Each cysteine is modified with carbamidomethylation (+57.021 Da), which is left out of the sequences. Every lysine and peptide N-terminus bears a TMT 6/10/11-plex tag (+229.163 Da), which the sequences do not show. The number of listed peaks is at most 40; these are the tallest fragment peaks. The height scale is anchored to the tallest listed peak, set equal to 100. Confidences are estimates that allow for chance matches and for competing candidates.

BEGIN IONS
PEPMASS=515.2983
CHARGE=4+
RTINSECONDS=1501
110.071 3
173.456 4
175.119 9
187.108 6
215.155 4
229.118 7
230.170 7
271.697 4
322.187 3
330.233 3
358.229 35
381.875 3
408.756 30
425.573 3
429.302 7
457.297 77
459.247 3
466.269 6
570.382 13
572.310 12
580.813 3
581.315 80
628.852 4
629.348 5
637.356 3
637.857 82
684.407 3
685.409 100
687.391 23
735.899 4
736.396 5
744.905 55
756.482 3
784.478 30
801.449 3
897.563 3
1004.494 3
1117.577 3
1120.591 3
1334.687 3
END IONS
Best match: QVIDVLETDKHFR
Confidence: almost certain
Modifications: only the fixed ones
Calculated mass: 2057.1675 Da
Precursor mass error: -1.7 ppm
Matched intensity: 94%
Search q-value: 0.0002
From protein: Nucleobindin-2 (NUCB2, P80303)
Protein positions: 60-72
Observed mass: 2057.164 Da
Order not shown by the fragments: E7-T8
Fragment matches:
m/z 110.071: imm. H
m/z 175.119: y1
m/z 229.118: int. ID
m/z 230.170: tag ion
m/z 322.187: y2
m/z 330.233: a1
m/z 358.229: b1
m/z 408.756: y4++
m/z 425.573: y8+++
m/z 429.302: a2
m/z 457.297: b2
m/z 459.247: y3
m/z 466.269: y5++
m/z 570.382: b3
m/z 572.310: y7-H2O++
m/z 581.315: y7++
m/z 628.852: y8-H2O++
m/z 629.348: y8-NH3++
m/z 637.857: y8++
m/z 685.409: b4
m/z 687.391: y9++
m/z 735.899: y10-H2O++
m/z 736.396: y10-NH3++
m/z 744.905: y10++
m/z 756.482: a5
m/z 784.478: b5
m/z 801.449: y11++
m/z 897.563: b6

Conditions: The analysed material came from Homo sapiens. Experimental condition: material: sperm from semen; clinical group: normal. Enzyme used for proteolysis: trypsin. Run on Orbitrap Fusion, fragmented with HCD.